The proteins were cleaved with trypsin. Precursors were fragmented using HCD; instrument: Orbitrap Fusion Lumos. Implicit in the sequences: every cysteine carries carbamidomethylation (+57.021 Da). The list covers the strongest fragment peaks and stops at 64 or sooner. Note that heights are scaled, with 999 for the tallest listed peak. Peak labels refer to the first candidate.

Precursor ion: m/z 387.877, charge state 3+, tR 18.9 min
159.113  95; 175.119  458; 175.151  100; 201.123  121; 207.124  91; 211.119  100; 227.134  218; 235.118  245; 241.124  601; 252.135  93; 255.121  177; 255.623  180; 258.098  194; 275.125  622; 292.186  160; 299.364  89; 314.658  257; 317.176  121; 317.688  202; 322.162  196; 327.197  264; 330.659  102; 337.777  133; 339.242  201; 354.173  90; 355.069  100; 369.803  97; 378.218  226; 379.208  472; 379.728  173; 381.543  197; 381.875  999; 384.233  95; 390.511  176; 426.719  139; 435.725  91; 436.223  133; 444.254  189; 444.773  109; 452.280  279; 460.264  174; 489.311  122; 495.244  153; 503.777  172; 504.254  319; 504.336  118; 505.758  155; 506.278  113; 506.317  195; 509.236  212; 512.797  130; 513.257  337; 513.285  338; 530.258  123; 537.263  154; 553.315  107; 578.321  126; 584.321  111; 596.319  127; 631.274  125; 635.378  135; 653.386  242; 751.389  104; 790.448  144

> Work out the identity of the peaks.
255.121 (b4++); 275.125 (b2); 292.186 (y2); 327.197 (y5++); 381.875 (parent-H2O+++); 426.719 (b7-H2O++); 435.725 (b7++); 444.254 (y7++); 495.244 (b8-H2O++); 503.777 (y8-H2O++); 504.254 (b8++); 506.317 (y4); 509.236 (b4); 596.319 (int(PHFLT)); 635.378 (y5-H2O); 653.386 (y5); 790.448 (y6)

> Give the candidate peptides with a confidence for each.
HHPHFLTHK(+8) 99%

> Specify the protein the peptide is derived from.
Unconventional myosin-Ic (MYO1C, O00159), residues 519 to 527.

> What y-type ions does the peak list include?
y2, y4, y5, y6 and y7.